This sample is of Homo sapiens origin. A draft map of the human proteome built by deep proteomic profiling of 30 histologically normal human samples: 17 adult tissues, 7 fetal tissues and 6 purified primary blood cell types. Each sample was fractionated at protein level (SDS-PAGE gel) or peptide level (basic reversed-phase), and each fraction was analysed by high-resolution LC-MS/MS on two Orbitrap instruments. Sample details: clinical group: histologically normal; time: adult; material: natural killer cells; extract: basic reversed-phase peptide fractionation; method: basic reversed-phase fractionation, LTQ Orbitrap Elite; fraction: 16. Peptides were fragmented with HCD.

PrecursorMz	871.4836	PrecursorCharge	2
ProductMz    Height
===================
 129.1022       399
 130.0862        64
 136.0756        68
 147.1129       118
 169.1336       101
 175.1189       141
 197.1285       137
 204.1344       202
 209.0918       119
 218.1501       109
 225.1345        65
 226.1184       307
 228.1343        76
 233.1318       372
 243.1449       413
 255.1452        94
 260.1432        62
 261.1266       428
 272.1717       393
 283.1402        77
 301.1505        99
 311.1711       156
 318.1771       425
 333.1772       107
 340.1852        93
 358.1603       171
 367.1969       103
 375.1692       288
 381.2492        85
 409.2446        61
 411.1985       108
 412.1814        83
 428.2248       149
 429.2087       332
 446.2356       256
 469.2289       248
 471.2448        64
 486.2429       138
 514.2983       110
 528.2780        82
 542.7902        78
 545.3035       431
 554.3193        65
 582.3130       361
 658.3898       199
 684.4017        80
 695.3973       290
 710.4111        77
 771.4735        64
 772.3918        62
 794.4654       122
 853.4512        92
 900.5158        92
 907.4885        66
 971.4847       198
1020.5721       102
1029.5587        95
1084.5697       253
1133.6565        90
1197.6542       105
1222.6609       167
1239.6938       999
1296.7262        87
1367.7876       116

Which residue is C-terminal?
Lysine, written K.

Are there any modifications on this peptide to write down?
Yes, the peptide carries oxidation on M1.

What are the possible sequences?
M[Oxidation]LNKPIEEIIVQNGK - 99%

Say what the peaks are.
129.1022 → y1-18
130.0862 → y1-17
147.1129 → y1
197.1285 → b2-64
204.1344 → y2
228.1343 → int(LN)
233.1318 → a2
243.1449 → int(NK)
261.1266 → b2
301.1505 → y3-17
311.1711 → b3-64
318.1771 → y3
340.1852 → int(PIE)
375.1692 → b3
428.2248 → y4-18
429.2087 → y4-17
446.2356 → y4
469.2289 → int(PIEE)
486.2429 → b8^2
528.2780 → y5-17
542.7902 → b9^2
545.3035 → y5
582.3130 → int(PIEEI)
658.3898 → y6
684.4017 → y12^2
695.3973 → b6-18
771.4735 → y7
900.5158 → y8
907.4885 → b8-64
971.4847 → b8
1020.5721 → b9-64
1029.5587 → y9
1084.5697 → b9
1133.6565 → b10-64
1197.6542 → b10
1222.6609 → y11-17
1239.6938 → y11
1296.7262 → b11
1367.7876 → y12

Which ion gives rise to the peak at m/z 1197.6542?
That peak, m/z 1197.6542, is b10: the first 10 residues (MLNKPIEEII), charge 1+.

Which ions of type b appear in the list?
b2, b3, b8, b9, b10 and b11.

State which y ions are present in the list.
y1, y2, y3, y4, y5, y6, y7, y8, y9, y11 and y12.